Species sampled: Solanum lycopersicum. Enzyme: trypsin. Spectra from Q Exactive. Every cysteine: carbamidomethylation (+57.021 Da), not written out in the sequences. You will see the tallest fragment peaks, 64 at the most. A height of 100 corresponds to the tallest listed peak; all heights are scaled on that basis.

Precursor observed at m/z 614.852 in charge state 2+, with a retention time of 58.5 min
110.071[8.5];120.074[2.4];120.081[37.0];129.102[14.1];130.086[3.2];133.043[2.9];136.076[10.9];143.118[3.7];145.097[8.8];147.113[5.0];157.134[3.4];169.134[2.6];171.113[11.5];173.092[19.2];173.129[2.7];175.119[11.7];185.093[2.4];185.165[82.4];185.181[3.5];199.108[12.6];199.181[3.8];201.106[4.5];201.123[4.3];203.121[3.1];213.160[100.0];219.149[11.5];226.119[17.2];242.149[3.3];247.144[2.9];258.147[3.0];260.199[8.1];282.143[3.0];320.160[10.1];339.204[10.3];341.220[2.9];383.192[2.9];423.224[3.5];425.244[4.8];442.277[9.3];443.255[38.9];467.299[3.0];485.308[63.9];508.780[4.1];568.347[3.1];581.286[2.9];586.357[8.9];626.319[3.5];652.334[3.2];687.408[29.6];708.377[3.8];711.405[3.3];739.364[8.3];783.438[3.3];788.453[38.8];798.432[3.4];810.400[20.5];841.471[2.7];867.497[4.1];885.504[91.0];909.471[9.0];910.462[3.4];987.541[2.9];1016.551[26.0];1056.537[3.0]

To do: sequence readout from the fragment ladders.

At charge 2+, a precursor m/z of 614.852 gives a neutral mass of 1227.689 Da.

y series, C-terminal residue first, counted from water plus a proton (19.018):
y1 147.113: +128.095 = K
y2 260.199: +113.086 = L/I
y4 485.308: +225.109 = possibly P + Q
y5 586.357: +101.049 = T
y6 687.408: +101.051 = T
y7 788.453: +101.045 = T
y8 885.504: +97.051 = P
y9 1016.551: +131.047 = M
Difference between MH+ and the last y ion: 212.15 = possibly L/I + V

Reading, N- to C-terminus: (212.15 Da)MPTTT(225.109 Da)LK (unresolved stretches are given as masses). Read L as L or I.

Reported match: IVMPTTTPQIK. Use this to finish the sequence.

212.15 Da is IV, whose residues add up to 212.152.
225.109 Da is PQ, whose residues add up to 225.111.
Peptide mass: 1227.690 Da (calculated).

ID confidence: very strong, 99%
Fragment matches:
b2: 213.160
y8: 885.504
a2: 185.165
y4: 485.308
y8^2+: 443.255
y7: 788.453
y6: 687.408
y9: 1016.551
internal PQ: 226.119
y1-H2O: 129.102
internal PT: 199.108
internal PT-CO: 171.113
internal PQI: 339.204
y5: 586.357
y2: 260.199
y1: 147.113
y9^2+: 508.780
y8-H2O: 867.497
internal PTTTPQ: 626.319
internal QI: 242.149
y1-NH3: 130.086
y5-H2O: 568.347
y4-H2O: 467.299